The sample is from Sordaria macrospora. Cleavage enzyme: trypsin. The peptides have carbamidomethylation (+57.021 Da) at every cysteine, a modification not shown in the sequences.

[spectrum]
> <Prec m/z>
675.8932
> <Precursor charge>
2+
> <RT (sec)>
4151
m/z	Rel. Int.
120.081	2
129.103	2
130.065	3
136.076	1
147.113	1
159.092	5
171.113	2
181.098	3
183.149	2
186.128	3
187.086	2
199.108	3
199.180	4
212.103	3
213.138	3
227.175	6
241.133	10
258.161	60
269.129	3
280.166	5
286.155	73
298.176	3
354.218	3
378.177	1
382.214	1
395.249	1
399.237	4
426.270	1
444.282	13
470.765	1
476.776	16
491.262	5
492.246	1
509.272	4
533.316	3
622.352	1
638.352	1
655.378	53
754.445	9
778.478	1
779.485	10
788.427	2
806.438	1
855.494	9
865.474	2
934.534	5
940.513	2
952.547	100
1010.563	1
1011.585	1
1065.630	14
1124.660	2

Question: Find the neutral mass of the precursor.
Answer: 1349.772 Da = 2 × (m/z − 1.00728).

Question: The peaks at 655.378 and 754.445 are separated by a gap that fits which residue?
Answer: Subtraction gives 99.067, which matches the residue mass of valine (V) (99.068).

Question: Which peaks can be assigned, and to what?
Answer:
y1: 147.113
y4: 444.282
y6: 655.378
y7: 754.445
y8: 855.494
y9: 952.547
y9^2: 476.776
y10: 1065.630
y10^2: 533.316
b2: 286.155
b3: 399.237
y1-H2O: 129.103
y4-H2O: 426.270
y6-NH3: 638.352
y9-H2O: 934.534
a2: 258.161
int(PT-CO): 171.113
int(PT-H2O): 181.098
int(PT): 199.108
int(PN): 212.103
int(PTV-H2O): 280.166
int(PTV): 298.176
int(PTVPN): 509.272
imm W: 159.092

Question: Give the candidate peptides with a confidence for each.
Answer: WVIPTVPNPSIK, 0.99

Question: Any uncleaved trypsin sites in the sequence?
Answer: Missed cleavages: none.